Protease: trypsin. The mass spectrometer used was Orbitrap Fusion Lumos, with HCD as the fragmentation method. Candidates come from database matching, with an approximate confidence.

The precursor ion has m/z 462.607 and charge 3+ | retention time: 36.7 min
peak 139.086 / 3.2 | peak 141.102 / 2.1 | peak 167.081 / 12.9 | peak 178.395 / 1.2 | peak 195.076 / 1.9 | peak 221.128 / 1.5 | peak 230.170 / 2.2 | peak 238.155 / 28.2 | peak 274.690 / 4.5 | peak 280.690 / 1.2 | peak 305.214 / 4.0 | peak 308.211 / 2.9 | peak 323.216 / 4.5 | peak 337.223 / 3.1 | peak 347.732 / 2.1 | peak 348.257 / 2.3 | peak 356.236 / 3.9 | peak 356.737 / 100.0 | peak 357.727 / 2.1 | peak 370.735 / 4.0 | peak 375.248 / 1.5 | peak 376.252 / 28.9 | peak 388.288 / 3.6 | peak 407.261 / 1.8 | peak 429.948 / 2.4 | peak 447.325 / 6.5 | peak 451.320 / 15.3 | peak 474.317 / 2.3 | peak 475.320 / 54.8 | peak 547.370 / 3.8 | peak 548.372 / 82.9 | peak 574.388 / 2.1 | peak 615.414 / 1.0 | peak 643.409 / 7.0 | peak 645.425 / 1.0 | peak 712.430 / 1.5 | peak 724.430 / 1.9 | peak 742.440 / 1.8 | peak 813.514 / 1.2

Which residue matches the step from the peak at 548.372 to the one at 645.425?
The gap comes to 97.053. The residue that fits is proline (P), residue mass 97.053.

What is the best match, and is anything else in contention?
- (+304.21)-AVVS(+79.97)PPK(+304.21) (confidence 0.99)

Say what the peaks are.
y1 = 451.320, y2 = 548.372, y2(2+) = 274.690, y3 = 645.425, y3(2+) = 323.216, b1 = 376.252, b2 = 475.320, b3 = 574.388, y4-H3PO4(2+) = 357.727, y5-H3PO4 = 813.514, y5-H3PO4(2+) = 407.261, b4-H3PO4 = 643.409, a1 = 348.257, a2 = 447.325, p-H3PO4(3+) = 429.948, cleaved tag = 305.214

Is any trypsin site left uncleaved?
No missed sites.